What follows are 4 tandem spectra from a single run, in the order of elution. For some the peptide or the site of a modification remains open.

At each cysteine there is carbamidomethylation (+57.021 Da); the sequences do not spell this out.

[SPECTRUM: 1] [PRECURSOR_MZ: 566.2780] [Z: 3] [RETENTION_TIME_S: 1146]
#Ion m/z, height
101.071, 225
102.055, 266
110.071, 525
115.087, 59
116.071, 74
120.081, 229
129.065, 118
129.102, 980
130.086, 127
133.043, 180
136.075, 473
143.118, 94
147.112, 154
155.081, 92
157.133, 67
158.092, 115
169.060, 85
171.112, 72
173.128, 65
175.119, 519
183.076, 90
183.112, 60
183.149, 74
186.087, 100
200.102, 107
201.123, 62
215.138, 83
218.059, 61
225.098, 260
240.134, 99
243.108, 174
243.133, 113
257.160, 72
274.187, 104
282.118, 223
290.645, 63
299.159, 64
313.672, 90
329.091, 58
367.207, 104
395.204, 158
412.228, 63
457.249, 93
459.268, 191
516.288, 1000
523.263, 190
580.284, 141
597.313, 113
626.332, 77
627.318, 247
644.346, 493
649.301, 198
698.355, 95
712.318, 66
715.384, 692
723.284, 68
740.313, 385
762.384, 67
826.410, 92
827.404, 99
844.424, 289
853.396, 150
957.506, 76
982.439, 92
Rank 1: SHGLQGCLEAQGGQVR
Probability correct: 99%
Mods: only the fixed ones
Calculated mass: 1695.8111 Da
Error: +0.6 ppm
Organism: Homo sapiens
Fragment annotation:
  175.119 y1+
  274.187 y2+
  459.268 y4+
  516.288 y5+
  644.346 y6+
  715.384 y7+
  844.424 y8+
  957.506 y9+
  225.098 b2+
  282.118 b3+
  395.204 b4+
  523.263 b5+
  580.284 b6+
  290.645 b6++
  740.313 b7+
  853.396 b8+
  982.439 b9+
  712.318 b14++
  158.092 y1-NH3+
  257.160 y2-NH3+
  627.318 y6-NH3+
  698.355 y7-NH3+
  826.410 y8-H2O+
  827.404 y8-NH3+
  723.284 b7-NH3+
  367.207 a4+
  143.118 int GL-CO
  171.112 int GL
  186.087 int QG
  200.102 int AQ
  215.138 int LE-CO
  218.059 int GC
  243.108 int QGG
  243.133 int LE
  101.071 Q immonium
  102.055 E immonium
  110.071 H immonium
  133.043 C(cam) immonium

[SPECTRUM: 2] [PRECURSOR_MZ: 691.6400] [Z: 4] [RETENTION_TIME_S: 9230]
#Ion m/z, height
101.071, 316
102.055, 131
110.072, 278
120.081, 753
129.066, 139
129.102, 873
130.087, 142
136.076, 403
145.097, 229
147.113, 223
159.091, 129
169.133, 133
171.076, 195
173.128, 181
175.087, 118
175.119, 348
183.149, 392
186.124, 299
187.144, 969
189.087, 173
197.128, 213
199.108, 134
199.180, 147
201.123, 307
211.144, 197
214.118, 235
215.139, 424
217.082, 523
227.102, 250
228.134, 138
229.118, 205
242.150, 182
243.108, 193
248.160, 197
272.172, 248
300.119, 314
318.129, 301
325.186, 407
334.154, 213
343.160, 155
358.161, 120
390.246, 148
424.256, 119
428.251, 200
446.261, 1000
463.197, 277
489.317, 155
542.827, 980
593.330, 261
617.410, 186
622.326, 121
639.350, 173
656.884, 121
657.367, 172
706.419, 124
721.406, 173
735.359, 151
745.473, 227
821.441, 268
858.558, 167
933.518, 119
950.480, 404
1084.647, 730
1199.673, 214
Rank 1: TINQSLLQPLN[Deamidated]VEIDPEIQKVKSR
Probability correct: 60%
Lower-ranked matches: TINQSLLQPLNVEIDPEIQKVKSR at M+1 (35%)
Organism: Homo sapiens
Fragment annotation, taking the likeliest candidate:
  175.119 y1+
  390.246 y3+
  489.317 y4+
  617.410 y5+
  745.473 y6+
  858.558 y7+
  1084.647 y9+
  542.827 y9++
  1199.673 y10+
  656.884 y11++
  721.406 y12++
  933.518 y16++
  215.139 b2+
  197.128 b2-H2O+
  639.350 b6-H2O+
  187.144 a2+
  358.161 int EID
  101.071 Q immonium
  102.055 E immonium

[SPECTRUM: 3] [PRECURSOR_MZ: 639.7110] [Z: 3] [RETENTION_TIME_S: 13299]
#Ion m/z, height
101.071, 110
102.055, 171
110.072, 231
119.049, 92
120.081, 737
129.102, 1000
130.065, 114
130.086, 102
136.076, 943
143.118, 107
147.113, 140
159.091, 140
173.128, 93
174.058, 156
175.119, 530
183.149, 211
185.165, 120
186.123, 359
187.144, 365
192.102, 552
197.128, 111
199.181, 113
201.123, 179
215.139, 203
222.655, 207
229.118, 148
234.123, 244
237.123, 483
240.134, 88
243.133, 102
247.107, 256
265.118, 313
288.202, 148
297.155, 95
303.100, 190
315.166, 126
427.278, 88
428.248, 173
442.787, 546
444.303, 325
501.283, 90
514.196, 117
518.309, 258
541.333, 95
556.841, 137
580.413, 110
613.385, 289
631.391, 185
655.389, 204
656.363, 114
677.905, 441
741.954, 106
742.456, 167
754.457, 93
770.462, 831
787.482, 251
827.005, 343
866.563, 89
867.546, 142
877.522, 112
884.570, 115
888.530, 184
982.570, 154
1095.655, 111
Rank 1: YTIGKEIIDLVLDRIR
Probability correct: 99%
Mods: none
Calculated mass: 1916.1095 Da
Error: +0.9 ppm
Fragment annotation:
  175.119 y1+
  288.202 y2+
  444.303 y3+
  222.655 y3++
  884.570 y7+
  442.787 y7++
  556.841 y9++
  613.385 y10++
  677.905 y11++
  741.954 y12++
  770.462 y13++
  827.005 y14++
  877.522 y15++
  265.118 b2+
  427.278 y3-NH3+
  655.389 y5-NH3+
  754.457 y6-NH3+
  866.563 y7-H2O+
  867.546 y7-NH3+
  982.570 y8-NH3+
  1095.655 y9-NH3+
  247.107 b2-H2O+
  237.123 a2+
  186.123 int GK
  187.144 int TI-CO
  197.128 int TI-H2O
  201.123 int ID-CO
  215.139 int TI
  229.118 int ID
  243.133 int EI
  297.155 int GKE-H2O
  315.166 int GKE
  428.248 int IGKE
  102.055 E immonium
  136.076 Y immonium
  742.456 y12++ isotope

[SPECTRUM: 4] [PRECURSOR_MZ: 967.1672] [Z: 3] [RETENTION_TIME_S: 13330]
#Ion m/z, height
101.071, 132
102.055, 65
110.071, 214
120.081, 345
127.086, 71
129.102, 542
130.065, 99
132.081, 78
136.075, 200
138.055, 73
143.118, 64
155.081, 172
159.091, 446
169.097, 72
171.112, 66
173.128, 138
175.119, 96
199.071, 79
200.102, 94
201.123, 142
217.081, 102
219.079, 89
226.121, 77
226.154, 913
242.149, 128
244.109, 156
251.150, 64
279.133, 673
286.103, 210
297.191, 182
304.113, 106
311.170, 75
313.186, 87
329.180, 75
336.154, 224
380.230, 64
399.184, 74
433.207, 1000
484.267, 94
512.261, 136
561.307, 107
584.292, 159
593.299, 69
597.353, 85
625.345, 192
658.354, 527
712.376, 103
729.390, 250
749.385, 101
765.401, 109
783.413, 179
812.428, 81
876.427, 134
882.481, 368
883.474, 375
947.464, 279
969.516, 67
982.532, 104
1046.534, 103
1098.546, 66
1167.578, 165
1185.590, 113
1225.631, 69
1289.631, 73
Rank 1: LFNHLSAVSESIQALGWVAM[Oxidation]APKPGPY
Probability correct: 99%
Mods: oxidation on M20
Calculated mass: 2898.4738 Da
Error: +2.0 ppm
Organism: Homo sapiens
Fragment annotation:
  279.133 y2+
  336.154 y3+
  433.207 y4+
  561.307 y5+
  658.354 y6+
  729.390 y7+
  876.427 y8+
  947.464 y9+
  1046.534 y10+
  1289.631 y12+
  512.261 b4+
  625.345 b5+
  712.376 b6+
  783.413 b7+
  882.481 b8+
  969.516 b9+
  1098.546 b10+
  1185.590 b11+
  593.299 b11++
  749.385 b14++
  812.428 y8-CH4SO+
  982.532 y10-CH4SO+
  765.401 b7-H2O+
  1167.578 b11-H2O+
  584.292 b11-H2O++
  1225.631 b23-NH3++
  484.267 a4+
  597.353 a5+
  127.086 int PG-CO
  143.118 int AV-CO
  155.081 int PG
  169.097 int AP
  171.112 int AV
  173.128 int LS-CO
  199.071 int SE-H2O
  200.102 int QA
  201.123 int LS
  217.081 int SE
  219.079 int AM[Oxidation]
  226.154 int PK
  242.149 int IQ
  244.109 int GW
  251.150 int HL
  286.103 int SES-H2O
  297.191 int APK
  304.113 int SES
  311.170 int SIQ-H2O
  313.186 int IQA
  329.180 int SIQ
  380.230 int PKPG
  101.071 Q immonium
  102.055 E immonium
  110.071 H immonium
  120.081 F immonium
  136.075 Y immonium
  159.091 W immonium

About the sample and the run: This sample is of Homo sapiens origin. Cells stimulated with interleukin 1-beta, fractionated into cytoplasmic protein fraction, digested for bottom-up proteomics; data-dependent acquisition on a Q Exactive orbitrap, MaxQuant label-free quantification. Fragmentation | HCD.